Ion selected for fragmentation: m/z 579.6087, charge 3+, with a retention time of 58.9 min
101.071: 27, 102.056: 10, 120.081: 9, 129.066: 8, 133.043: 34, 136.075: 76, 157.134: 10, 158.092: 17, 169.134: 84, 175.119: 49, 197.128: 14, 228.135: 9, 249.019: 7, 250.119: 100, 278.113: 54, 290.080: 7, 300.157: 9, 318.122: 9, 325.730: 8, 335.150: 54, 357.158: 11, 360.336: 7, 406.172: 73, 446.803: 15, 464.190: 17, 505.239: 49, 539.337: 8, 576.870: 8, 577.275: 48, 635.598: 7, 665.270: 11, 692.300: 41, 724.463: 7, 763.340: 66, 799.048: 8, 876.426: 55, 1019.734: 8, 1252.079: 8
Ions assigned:
250.12,a2+
169.13,int PV-CO
136.08,immonium Y
406.17,b3+
763.34,y6+
876.43,y7+
335.15,y2+
278.11,b2+
505.24,b4+
175.12,y1+
577.28,y4+
692.30,y5+
133.04,immonium C(cam)
101.07,immonium Q
158.09,y1-NH3+
464.19,y3+
197.13,int PV
357.16,int VC[Carbamidomethyl]P
665.27,b5+
102.06,immonium E
300.16,int LAD
318.12,y2-NH3+
228.14,int QV
290.08,int EC[Carbamidomethyl]
Possible sequences:
* [Carbamidomethyl]-GYQVC[Carbamidomethyl]PVLADIEC[Carbamidomethyl]R | leaning

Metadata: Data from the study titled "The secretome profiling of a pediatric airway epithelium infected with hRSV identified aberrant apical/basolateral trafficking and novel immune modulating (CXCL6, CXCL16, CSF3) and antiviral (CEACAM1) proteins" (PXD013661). Species: Homo sapiens. Recorded for this sample: material: well-differentiated pediatric bronchial epithelial cell culture secretome; time: 96 hours post-infection. The protease here was trypsin. For these measurements the instrument was Q Exactive and fragmentation was done by HCD.